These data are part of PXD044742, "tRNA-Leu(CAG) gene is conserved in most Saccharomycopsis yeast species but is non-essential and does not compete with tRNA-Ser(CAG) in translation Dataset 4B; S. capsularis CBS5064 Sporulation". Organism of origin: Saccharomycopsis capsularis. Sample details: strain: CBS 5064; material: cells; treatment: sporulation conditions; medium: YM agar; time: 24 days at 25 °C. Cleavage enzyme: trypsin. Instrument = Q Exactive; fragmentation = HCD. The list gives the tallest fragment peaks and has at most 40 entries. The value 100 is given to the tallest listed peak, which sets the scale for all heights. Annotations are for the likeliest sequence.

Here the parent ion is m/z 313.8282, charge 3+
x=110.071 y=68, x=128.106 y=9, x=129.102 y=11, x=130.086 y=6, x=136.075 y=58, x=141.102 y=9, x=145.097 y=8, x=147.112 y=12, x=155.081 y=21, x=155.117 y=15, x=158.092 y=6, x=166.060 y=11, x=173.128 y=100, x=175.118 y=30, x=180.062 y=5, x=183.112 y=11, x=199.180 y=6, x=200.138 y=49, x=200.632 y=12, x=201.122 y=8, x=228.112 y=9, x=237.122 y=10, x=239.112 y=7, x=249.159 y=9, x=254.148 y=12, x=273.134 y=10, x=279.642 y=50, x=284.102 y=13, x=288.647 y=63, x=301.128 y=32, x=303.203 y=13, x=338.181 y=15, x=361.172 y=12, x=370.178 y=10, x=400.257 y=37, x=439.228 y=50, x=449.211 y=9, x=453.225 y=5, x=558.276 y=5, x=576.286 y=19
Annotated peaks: 175.118 = y1, 338.181 = y2, 439.228 = y3, 576.286 = y4, 288.647 = y4++, 370.178 = y5++, 201.122 = b2, 158.092 = y1-NH3, 558.276 = y4-H2O, 279.642 = y4-H2O++, 361.172 = y5-H2O++, 183.112 = b2-H2O, 173.128 = a2, 239.112 = internal-HT, 273.134 = internal-YH-CO, 301.128 = internal-YH, 110.071 = imm(H), 136.075 = imm(Y)
Top hit: SLYHTYR
Assignment confidence: 99%
Modifications: none; Theoretical neutral mass: 938.4610 Da; Precursor mass error: +1.9 ppm; Bonds covered: 5 of 6